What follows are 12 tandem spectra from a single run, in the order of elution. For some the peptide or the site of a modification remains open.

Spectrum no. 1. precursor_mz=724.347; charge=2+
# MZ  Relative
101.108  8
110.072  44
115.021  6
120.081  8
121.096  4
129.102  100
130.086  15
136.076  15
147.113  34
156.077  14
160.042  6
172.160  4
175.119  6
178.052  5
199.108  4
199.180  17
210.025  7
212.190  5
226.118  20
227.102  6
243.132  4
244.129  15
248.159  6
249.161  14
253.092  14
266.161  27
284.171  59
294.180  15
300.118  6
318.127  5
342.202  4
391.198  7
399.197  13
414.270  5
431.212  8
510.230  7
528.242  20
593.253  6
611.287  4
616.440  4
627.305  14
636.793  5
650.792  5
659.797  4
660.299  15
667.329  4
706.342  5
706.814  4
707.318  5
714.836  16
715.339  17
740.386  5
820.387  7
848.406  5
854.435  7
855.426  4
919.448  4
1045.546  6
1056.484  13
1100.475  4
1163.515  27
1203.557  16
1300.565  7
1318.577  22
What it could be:
1. KDFSDNLVEDHK isolated at M+1 - firm
PTMs: none | Molecular formula: C62H95N17O23 | Intensity explained: 74% | Order not fixed by the main ion series: S4-D5
Explained peaks:
y1: 147.113
y2: 284.171
y3: 399.197
y4: 528.242
y5: 627.305
y6: 740.386
y7: 854.435
y9: 1056.484
y10: 1203.557
y11: 1318.577
y11++: 659.797
b2: 244.129
b3: 391.198
b5: 593.253
b7: 820.387
b8: 919.448
b10: 1163.515
b11: 1300.565
b11++: 650.792
y1-H2O: 129.102
y1-NH3: 130.086
y2-H2O: 266.161
y4-H2O: 510.230
b2-H2O: 226.118
b2-NH3: 227.102
a1: 101.108
precursor-H2O++: 714.836
precursor-NH3++: 715.339
internal DH: 253.092
internal LVE: 342.202
immonium H: 110.072
immonium F: 120.081
y11++ M+1: 660.299

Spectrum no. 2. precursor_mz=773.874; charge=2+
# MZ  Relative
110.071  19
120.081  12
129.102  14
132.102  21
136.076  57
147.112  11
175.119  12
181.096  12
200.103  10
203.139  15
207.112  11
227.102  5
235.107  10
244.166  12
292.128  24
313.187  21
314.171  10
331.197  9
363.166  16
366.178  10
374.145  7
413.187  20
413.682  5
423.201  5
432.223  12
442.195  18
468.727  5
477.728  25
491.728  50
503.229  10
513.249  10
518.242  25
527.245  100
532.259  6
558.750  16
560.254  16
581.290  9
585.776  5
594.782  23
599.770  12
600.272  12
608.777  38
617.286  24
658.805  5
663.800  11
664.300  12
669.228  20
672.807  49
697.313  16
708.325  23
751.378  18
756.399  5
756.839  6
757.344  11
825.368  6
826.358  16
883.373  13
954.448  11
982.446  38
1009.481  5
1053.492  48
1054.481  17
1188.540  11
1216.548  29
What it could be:
1. IDHGHHEGVAYQAL - firm
PTMs: none | Molecular formula: C68H99N21O21 | Intensity explained: 69% | Peptide ends: one end was not made by the enzyme | Order not fixed by the main ion series: I1-H3
Explained peaks:
y1: 132.102
y2: 203.139
y3: 331.197
b3: 366.178
b4: 423.201
b5: 560.254
b6: 697.313
b7: 826.358
b7++: 413.682
b8: 883.373
b8++: 442.195
b9: 982.446
b9++: 491.728
b10: 1053.492
b10++: 527.245
b11: 1216.548
b11++: 608.777
b12++: 672.807
b13++: 708.325
y3-H2O: 313.187
y3-NH3: 314.171
b10-H2O++: 518.242
b11-H2O++: 599.770
b12-H2O++: 663.800
b12-NH3++: 664.300
a5: 532.259
a9: 954.448
internal QA: 200.103
internal AY-CO: 207.112
internal AY: 235.107
internal YQ: 292.128
internal AYQ: 363.166
immonium H: 110.071
immonium Y: 136.076
b11-H2O++ M+1: 600.272

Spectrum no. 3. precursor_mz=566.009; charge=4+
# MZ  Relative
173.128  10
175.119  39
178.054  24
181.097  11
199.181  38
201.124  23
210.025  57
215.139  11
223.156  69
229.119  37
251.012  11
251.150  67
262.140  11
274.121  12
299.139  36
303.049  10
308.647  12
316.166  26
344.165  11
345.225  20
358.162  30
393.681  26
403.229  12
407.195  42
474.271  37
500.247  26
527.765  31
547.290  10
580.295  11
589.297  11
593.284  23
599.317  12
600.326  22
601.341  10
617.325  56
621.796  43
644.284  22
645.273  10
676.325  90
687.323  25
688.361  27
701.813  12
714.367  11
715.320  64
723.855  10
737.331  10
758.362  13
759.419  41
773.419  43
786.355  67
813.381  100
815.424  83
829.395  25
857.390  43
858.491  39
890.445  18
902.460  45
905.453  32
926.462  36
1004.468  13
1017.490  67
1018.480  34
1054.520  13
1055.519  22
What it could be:
1. TERPC(cam)AAAC(cam)GMGAIHSDELGR isolated at M+2 - firm
PTMs: carbamidomethylation on C5 and carbamidomethylation on C9 | Molecular formula: C89H147N31O32S3 | Intensity explained: 43% | Order not fixed by the main ion series: T1-C5, G12-A13, L19-G20
Explained peaks:
y1: 175.119
y3: 345.225
y4: 474.271
y5: 589.297
y6: 676.325
y7: 813.381
y7++: 407.195
y8: 926.462
y10: 1054.520
y10++: 527.765
y11++: 593.284
y12++: 621.796
y13++: 701.813
y14++: 737.331
b5: 644.284
b6: 715.320
b6++: 358.162
b7: 786.355
b7++: 393.681
b8: 857.390
a6: 687.323
a7: 758.362
a8: 829.395
y10 M+1: 1055.519

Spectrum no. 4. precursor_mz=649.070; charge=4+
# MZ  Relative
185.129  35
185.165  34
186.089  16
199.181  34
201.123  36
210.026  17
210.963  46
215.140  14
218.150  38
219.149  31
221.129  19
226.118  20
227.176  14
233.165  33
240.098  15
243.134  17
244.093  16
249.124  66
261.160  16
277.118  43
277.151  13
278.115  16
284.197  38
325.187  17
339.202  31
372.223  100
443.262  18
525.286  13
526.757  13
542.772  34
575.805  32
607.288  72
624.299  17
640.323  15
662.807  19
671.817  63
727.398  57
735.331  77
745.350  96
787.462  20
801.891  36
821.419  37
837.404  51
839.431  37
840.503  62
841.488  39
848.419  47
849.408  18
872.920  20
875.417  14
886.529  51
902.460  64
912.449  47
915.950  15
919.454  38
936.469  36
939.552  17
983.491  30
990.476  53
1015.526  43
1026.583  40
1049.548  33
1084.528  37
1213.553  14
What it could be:
1. KEGYEQLAAIFEETAGNEKEHAK isolated at M+1 - firm
PTMs: none | Molecular formula: C113H174N30O40 | Intensity explained: 36% | Order not fixed by the main ion series: K1-Q6, G16-H21, A22-K23
Explained peaks:
y2: 218.150
y8: 912.449
y9: 983.491
y10: 1084.528
y10++: 542.772
y11++: 607.288
y12++: 671.817
y13++: 745.350
y14++: 801.891
y15++: 837.404
y16++: 872.920
b6: 735.331
b7: 848.419
b8: 919.454
b9: 990.476
y2-NH3: 201.123
y12-H2O++: 662.807

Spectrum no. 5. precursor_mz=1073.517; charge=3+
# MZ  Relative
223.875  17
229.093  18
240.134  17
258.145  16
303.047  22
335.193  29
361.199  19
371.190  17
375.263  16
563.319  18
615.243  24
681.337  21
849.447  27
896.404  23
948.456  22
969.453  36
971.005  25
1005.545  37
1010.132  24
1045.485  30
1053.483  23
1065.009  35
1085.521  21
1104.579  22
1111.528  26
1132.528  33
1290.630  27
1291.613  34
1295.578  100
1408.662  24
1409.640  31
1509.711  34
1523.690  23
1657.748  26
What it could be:
1. TAPDSWEKPVPNHTFTIYYYNEDLSTK isolated at M+2 - good
PTMs: none | Molecular formula: C148H210N34O47 | Intensity explained: 27% | Order not fixed by the main ion series: T1-F15, Y20-L24, S25-K27
Explained peaks:
y3: 335.193
y8: 969.453
y10: 1295.578
y11: 1408.662
y12: 1509.711
internal PDSWE: 615.243

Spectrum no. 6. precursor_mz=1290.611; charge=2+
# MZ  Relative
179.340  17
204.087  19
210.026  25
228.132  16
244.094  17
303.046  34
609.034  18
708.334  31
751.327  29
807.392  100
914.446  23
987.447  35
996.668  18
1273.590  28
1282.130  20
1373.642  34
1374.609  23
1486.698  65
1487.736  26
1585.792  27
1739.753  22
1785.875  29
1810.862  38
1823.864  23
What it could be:
1. NEYSNDASLVLTDAVHVGDTMEAK isolated at M+1 - good
PTMs: none | Molecular formula: C108H171N29O42S | Intensity explained: 38% | Order not fixed by the main ion series: N1-E2, Y3-A7, S8-L9, T12-V15, H16-V17, G18-K24
Explained peaks:
y7: 751.327
y9: 987.447
y13: 1373.642
y14: 1486.698
y15: 1585.792
y17: 1785.875
b2: 244.094
b17-H2O: 1810.862

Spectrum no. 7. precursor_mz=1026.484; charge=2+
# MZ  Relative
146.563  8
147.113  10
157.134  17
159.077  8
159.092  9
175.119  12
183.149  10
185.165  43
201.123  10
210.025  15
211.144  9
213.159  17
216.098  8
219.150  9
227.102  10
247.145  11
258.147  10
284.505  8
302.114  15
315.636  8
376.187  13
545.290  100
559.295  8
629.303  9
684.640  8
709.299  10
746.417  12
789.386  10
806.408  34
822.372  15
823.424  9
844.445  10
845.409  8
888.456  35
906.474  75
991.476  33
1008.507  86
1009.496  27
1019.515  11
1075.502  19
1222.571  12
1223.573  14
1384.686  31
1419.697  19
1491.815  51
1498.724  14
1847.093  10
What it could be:
1. VLDWDAQFAC(cam)AIDPETAK isolated at M+2 - tentative
2. VLDWDAQFAC(cam)ALDPETAK isolated at M+2 - tentative
Mass alone cannot separate the I and L versions.
Explained peaks (best match):
y1: 147.113
y5: 545.290
y8: 844.445
y10: 1075.502
y11: 1222.571
b2: 213.159
y2-NH3: 201.123
a2: 185.165
immonium W: 159.092
y11 M+1: 1223.573

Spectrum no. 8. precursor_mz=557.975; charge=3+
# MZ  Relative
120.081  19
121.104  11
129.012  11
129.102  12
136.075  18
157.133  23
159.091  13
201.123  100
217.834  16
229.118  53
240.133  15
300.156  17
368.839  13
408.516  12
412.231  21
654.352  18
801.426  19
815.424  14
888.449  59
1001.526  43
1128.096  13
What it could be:
1. VEALGSILSFLEHQK isolated at M+1 - firm
PTMs: none | Molecular formula: C76H123N19O23 | Intensity explained: 69% | Order not fixed by the main ion series: V1-E2, L4-I7, L11-E12, H13-K15
Explained peaks:
y3: 412.231
y5: 654.352
y6: 801.426
y7: 888.449
y8: 1001.526
b2: 229.118
b3: 300.156
y1-H2O: 129.102
a2: 201.123
immonium F: 120.081

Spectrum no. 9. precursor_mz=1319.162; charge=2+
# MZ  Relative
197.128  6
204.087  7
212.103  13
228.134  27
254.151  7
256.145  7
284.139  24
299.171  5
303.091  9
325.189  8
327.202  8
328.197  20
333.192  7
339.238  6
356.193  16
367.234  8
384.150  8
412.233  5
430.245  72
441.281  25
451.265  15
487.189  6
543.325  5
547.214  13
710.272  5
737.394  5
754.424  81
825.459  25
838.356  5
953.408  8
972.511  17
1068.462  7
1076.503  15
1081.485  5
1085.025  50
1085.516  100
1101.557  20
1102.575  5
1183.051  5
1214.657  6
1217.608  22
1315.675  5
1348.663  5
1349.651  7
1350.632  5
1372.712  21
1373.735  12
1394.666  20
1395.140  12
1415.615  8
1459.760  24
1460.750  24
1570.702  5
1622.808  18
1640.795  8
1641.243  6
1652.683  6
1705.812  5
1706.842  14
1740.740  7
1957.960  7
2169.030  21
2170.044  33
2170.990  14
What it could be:
1. GIGIGAPN(deam)GNYYSGTIEFAPNLPWK - fair
2. GIGIGAPNGN(deam)YYSGTIEFAPNLPWK - speculative
Explained peaks (best match):
y2: 333.192
y3: 430.245
y4: 543.325
y6: 754.424
y7: 825.459
y9: 1101.557
y10: 1214.657
y12: 1372.712
y13: 1459.760
y14: 1622.808
y19: 2169.030
y19++: 1085.025
b3: 228.134
y3-H2O: 412.233
y6-NH3: 737.394
y19-NH3++: 1076.503
b6-H2O: 451.265
internal PN: 212.103
internal PW-CO: 256.145
internal PW: 284.139
internal GIGA: 299.171
internal PNL: 325.189
internal PN(deam)GN: 384.150
internal PN(deam)GNY: 547.214
internal PN(deam)GNYY: 710.272
y19 M+1: 2170.044

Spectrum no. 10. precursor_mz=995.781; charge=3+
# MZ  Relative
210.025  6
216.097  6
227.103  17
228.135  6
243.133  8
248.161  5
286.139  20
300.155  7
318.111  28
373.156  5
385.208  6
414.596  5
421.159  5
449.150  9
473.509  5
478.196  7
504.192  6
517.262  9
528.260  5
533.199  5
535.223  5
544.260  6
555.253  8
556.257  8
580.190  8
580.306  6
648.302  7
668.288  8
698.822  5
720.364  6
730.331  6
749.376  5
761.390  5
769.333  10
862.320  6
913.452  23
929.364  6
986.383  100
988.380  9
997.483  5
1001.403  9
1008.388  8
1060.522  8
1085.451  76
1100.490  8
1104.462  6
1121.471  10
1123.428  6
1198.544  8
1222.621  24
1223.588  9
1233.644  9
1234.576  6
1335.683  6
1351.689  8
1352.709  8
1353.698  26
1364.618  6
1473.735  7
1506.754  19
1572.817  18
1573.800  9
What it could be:
1. AMDMM(ox)QTAQLLGFDTNIVGC(cam)TNDYEK isolated at M+3 - fair
2. AMDM(ox)MQTAQLLGFDTNIVGC(cam)TNDYEK isolated at M+3 - speculative
The peaks do not settle the modification site.
Explained peaks (best match):
y5: 668.288
y6: 769.333
y7: 929.364
y8: 986.383
y9: 1085.451
y10: 1198.544
b3: 318.111
b4: 449.150
a4: 421.159

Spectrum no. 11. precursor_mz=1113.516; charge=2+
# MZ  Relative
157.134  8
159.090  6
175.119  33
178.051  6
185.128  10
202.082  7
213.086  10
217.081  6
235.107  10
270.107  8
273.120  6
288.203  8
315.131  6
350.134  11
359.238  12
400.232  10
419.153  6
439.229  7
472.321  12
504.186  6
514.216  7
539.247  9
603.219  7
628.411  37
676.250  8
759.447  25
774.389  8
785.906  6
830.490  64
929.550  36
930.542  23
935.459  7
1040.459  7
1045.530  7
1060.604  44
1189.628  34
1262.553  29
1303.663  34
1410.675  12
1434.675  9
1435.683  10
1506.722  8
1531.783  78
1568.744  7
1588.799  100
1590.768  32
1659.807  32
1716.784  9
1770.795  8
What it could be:
1. SDFSEAGPMNEMVAMGVLAIR isolated at M+1 - good
PTMs: none | Molecular formula: C94H153N25O31S3 | Intensity explained: 69% | Order not fixed by the main ion series: S1-F3, S4-E5, P8-M9, G16-V17
Explained peaks:
y1: 175.119
y2: 288.203
y3: 359.238
y4: 472.321
y6: 628.411
y7: 759.447
y8: 830.490
y9: 929.550
y10: 1060.604
y11: 1189.628
y12: 1303.663
y14: 1531.783
y15: 1588.799
y16: 1659.807
b3: 350.134
y15-H2O++: 785.906
b4-H2O: 419.153
b7-H2O: 676.250
internal LA-CO: 157.134
internal LA: 185.128
internal SE: 217.081
internal FS: 235.107

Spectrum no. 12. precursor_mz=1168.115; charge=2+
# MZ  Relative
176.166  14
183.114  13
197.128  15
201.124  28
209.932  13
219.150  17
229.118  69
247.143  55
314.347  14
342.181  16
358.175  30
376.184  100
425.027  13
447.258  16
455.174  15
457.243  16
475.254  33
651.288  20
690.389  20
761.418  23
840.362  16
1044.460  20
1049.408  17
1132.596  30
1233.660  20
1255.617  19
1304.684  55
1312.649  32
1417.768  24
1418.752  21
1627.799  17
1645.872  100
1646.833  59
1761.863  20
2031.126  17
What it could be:
1. EVFVVDPMLATGGSAVAALDMLK isolated at M+1 - good
PTMs: none | Molecular formula: C104H172N24O32S2 | Intensity explained: 63% | Order not fixed by the main ion series: E1-V2, V5-D6, P7-M8, G12-V16, A18-K23
Explained peaks:
y6: 690.389
y7: 761.418
y12: 1132.596
y13: 1233.660
y14: 1304.684
y15: 1417.768
y17: 1645.872
b2: 229.118
b3: 376.184
b4: 475.254
b3-H2O: 358.175
b4-H2O: 457.243
a2: 201.124
a4: 447.258
internal VF-CO: 219.150
internal VF: 247.143

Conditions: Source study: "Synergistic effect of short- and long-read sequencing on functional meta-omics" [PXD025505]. The sample: organism: human gut metagenome; material: feces; clinical group: healthy; extract: protein fraction from sequential DNA/RNA/protein extraction, in-gel tryptic digest. The protease used was trypsin. Which instrument? Q Exactive HF.